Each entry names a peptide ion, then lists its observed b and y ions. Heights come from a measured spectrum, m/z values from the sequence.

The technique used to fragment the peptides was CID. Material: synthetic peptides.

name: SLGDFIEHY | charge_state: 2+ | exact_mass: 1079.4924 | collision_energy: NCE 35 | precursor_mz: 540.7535
idx, Ion m/z, Relative, Annotation
1, 182.081, 10, y1
2, 201.123, 220, b2
3, 258.145, 30, b3
4, 319.140, 50, y2
5, 354.671, 20, y5++
6, 373.172, 80, b4
7, 440.695, 30, y7++
8, 448.183, 120, y3
9, 450.217, 30, b8++
10, 497.237, 50, y8++
11, 520.240, 100, b5
12, 561.267, 160, y4
13, 633.324, 50, b6
14, 708.335, 160, y5
15, 762.367, 30, b7
16, 823.362, 70, y6
17, 880.384, 1000, y7
18, 899.426, 40, b8

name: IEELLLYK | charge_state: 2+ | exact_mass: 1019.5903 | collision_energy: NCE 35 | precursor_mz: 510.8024
idx, Ion m/z, Relative, Annotation
1, 243.134, 400, b2
2, 310.176, 70, y2
3, 372.177, 80, b3
4, 423.260, 100, y3
5, 454.260, 20, y7++
6, 485.261, 50, b4
7, 536.344, 100, y4
8, 598.345, 50, b5
9, 649.428, 130, y5
10, 711.429, 30, b6
11, 778.471, 1000, y6
12, 874.492, 30, b7
13, 907.513, 180, y7

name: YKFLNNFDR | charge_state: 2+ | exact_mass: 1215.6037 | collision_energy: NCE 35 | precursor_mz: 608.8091
idx, Ion m/z, Relative, Annotation
1, 175.119, 50, y1
2, 290.146, 100, y2
3, 292.166, 40, b2
4, 389.696, 70, y6++
5, 437.214, 280, y3
6, 439.234, 20, b3
7, 463.230, 10, y7++
8, 521.753, 30, b8++
9, 527.277, 250, y8++
10, 551.257, 1000, y4
11, 552.318, 440, b4
12, 665.300, 260, y5
13, 666.361, 330, b5
14, 778.384, 10, y6
15, 780.404, 120, b6
16, 927.472, 60, b7
17, 1042.499, 150, b8
18, 1053.548, 30, y8

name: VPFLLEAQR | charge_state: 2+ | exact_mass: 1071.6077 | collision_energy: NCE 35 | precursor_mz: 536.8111
idx, Ion m/z, Relative, Annotation
1, 175.119, 20, y1
2, 197.128, 40, b2
3, 303.178, 30, y2
4, 344.197, 50, b3
5, 374.215, 100, y3
6, 438.751, 40, y7++
7, 457.281, 90, b4
8, 487.277, 1000, y8++
9, 503.257, 230, y4
10, 570.365, 70, b5
11, 616.341, 400, y5
12, 699.408, 50, b6
13, 729.425, 220, y6
14, 770.445, 30, b7
15, 876.494, 280, y7
16, 898.503, 20, b8
17, 973.547, 40, y8

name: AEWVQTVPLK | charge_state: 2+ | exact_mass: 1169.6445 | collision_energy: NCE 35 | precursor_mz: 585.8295
idx, Ion m/z, Relative, Annotation
1, 201.087, 70, b2
2, 260.197, 20, y2
3, 357.250, 980, y3
4, 387.166, 210, b3
5, 456.318, 370, y4
6, 486.235, 1000, b4
7, 550.311, 30, y9++
8, 557.366, 290, y5
9, 614.293, 130, b5
10, 685.424, 520, y6
11, 715.341, 250, b6
12, 784.493, 290, y7
13, 814.409, 510, b7
14, 970.572, 350, y8
15, 1024.546, 70, b9

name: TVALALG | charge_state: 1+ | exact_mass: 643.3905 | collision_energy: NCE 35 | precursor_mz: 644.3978
idx, Ion m/z, Relative, Annotation
1, 272.160, 30, b3
2, 373.245, 30, y4
3, 385.245, 61, b4
4, 444.282, 61, y5
5, 456.282, 364, b5
6, 569.366, 1000, b6

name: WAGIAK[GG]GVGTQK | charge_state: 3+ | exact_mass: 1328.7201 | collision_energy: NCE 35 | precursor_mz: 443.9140
idx, Ion m/z, Relative, Annotation
1, 147.113, 30, y1
2, 258.124, 250, b2
3, 266.658, 30, y5++
4, 275.171, 20, y2
5, 295.169, 30, y6++
6, 315.145, 60, b3
7, 371.206, 140, b6++
8, 376.219, 80, y3
9, 399.716, 110, b7++
10, 416.238, 340, y7++
11, 428.229, 100, b4
12, 433.241, 800, y4
13, 451.756, 190, y8++
14, 477.761, 10, b9++
15, 499.266, 190, b5
16, 508.298, 70, y9++
17, 528.285, 80, b10++
18, 532.309, 150, y5
19, 536.809, 1000, y10++
20, 572.328, 440, y11++
21, 589.330, 630, y6
22, 592.315, 50, b11++
23, 741.404, 20, b6
24, 798.426, 20, b7

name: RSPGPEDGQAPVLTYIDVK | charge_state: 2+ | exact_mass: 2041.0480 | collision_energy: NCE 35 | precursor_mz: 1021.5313
idx, Ion m/z, Relative, Annotation
1, 361.208, 48, y3
2, 474.292, 48, y4
3, 495.267, 16, b5
4, 546.757, 32, b11++
5, 596.291, 95, b12++
6, 623.856, 32, y11++
7, 624.310, 63, b6
8, 637.356, 143, y5
9, 652.833, 63, b13++
10, 703.357, 190, b14++
11, 709.880, 79, y13++
12, 738.403, 159, y6
13, 739.337, 1000, b7
14, 774.401, 79, y14++
15, 784.889, 159, b15++
16, 796.358, 63, b8
17, 822.928, 79, y15++
18, 841.431, 175, b16++
19, 851.487, 143, y7
20, 898.944, 333, b17++
21, 899.965, 79, y17++
22, 924.417, 175, b9
23, 943.481, 143, y18++
24, 948.479, 397, b18++
25, 950.556, 16, y8
26, 995.454, 683, b10
27, 1047.609, 238, y9
28, 1092.507, 32, b11
29, 1118.646, 95, y10
30, 1191.575, 302, b12
31, 1303.726, 841, y12
32, 1304.659, 460, b13
33, 1405.707, 222, b14
34, 1418.753, 111, y13
35, 1568.770, 127, b15
36, 1644.848, 16, y15
37, 1681.854, 175, b16
38, 1796.881, 730, b17
39, 1798.922, 111, y17
40, 1895.950, 95, b18

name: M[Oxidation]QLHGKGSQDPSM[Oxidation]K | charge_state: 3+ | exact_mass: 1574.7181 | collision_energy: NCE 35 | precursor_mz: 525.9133
idx, Ion m/z, Relative, Annotation
1, 276.101, 89, b2
2, 294.148, 25, y2
3, 356.184, 25, b6++
4, 361.163, 13, y6++
5, 384.695, 38, b7++
6, 389.185, 139, b3
7, 404.679, 13, y7++
8, 428.211, 51, b8++
9, 433.190, 25, y8++
10, 478.233, 1000, y4
11, 492.240, 38, b9++
12, 497.237, 38, y9++
13, 549.753, 874, b10++
14, 583.266, 13, b5
15, 593.260, 63, y5
16, 594.277, 266, y11++
17, 598.280, 13, b11++
18, 641.796, 51, b12++
19, 650.819, 279, y12++
20, 711.361, 51, b6
21, 715.314, 114, b13++
22, 721.319, 13, y6
23, 865.372, 51, y8

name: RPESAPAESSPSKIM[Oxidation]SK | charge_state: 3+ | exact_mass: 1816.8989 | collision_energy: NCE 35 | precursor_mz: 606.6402
idx, Ion m/z, Relative, Annotation
1, 234.145, 21, y2
2, 311.683, 106, y5++
3, 319.666, 64, b6++
4, 355.199, 255, y6++
5, 381.180, 149, y3
6, 403.726, 511, y7++
7, 419.706, 425, b8++
8, 447.242, 149, y8++
9, 463.222, 234, b9++
10, 470.236, 149, b4
11, 490.758, 702, y9++
12, 494.264, 213, y4
13, 506.738, 149, b10++
14, 541.273, 808, b5
15, 555.279, 192, y10++
16, 590.798, 277, y11++
17, 598.781, 1000, b12++
18, 622.359, 85, y5
19, 639.324, 64, y12++
20, 674.842, 234, y13++
21, 709.363, 681, b7
22, 719.370, 170, b14++
23, 792.888, 149, b15++
24, 806.444, 979, y7
25, 838.405, 553, b8
26, 893.476, 149, y8
27, 925.437, 149, b9
28, 980.508, 106, y9
29, 1012.469, 404, b10
30, 1180.588, 21, y11
31, 1196.554, 43, b12

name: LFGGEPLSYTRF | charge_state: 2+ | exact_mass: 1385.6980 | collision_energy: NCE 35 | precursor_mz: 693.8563
idx, Ion m/z, Relative, Annotation
1, 261.160, 60, b2
2, 318.181, 20, b3
3, 322.187, 30, y2
4, 375.203, 10, b4
5, 423.235, 80, y3
6, 442.237, 70, y7++
7, 504.245, 210, b5
8, 563.780, 30, y10++
9, 586.298, 100, y4
10, 601.298, 20, b6
11, 611.317, 160, b11++
12, 637.314, 100, y11++
13, 673.330, 140, y5
14, 714.382, 60, b7
15, 786.414, 20, y6
16, 801.414, 40, b8
17, 883.467, 1000, y7
18, 964.477, 40, b9
19, 1012.510, 30, y8
20, 1065.525, 10, b10
21, 1069.531, 40, y9
22, 1126.553, 320, y10